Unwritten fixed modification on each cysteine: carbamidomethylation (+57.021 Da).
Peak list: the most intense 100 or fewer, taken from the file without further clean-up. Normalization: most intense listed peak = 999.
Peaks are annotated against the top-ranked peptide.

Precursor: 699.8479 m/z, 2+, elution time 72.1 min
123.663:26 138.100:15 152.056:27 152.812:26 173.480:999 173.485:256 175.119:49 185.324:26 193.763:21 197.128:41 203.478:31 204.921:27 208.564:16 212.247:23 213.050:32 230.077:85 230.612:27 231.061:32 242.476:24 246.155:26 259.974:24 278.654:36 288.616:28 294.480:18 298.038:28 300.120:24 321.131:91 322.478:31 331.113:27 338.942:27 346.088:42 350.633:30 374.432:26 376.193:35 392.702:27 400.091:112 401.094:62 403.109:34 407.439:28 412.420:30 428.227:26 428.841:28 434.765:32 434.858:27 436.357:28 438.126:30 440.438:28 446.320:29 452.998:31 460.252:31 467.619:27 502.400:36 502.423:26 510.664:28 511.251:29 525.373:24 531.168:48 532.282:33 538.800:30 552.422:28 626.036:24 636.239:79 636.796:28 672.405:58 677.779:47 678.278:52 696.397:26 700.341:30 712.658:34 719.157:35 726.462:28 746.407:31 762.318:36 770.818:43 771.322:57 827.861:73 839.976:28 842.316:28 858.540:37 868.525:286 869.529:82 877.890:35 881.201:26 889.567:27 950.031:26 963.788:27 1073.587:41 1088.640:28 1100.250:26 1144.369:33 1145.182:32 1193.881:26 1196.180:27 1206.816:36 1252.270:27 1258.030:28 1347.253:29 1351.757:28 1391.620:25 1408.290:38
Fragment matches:
  175.119 y_1+
  213.050 b_2-H2O+
  231.061 b_2+
  346.088 b_3+
  403.109 b_4+
  434.765 y_8++
  460.252 y_4+
  531.168 b_5+
  672.405 y_6+
  868.525 y_8+
  869.529 y_8+ M+1
Match: DDN[+0.9840]GQPVVLDAVR
Confidence: 0.70

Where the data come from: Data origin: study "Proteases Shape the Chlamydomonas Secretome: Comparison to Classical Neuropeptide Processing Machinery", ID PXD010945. Biological source: Chlamydomonas reinhardtii. Recorded for this sample: material: soluble secretome of mating gametes; extract: SDS-PAGE gel slice, tryptic digest. Protease: trypsin. Fragmentation by HCD; spectra measured on Orbitrap Fusion.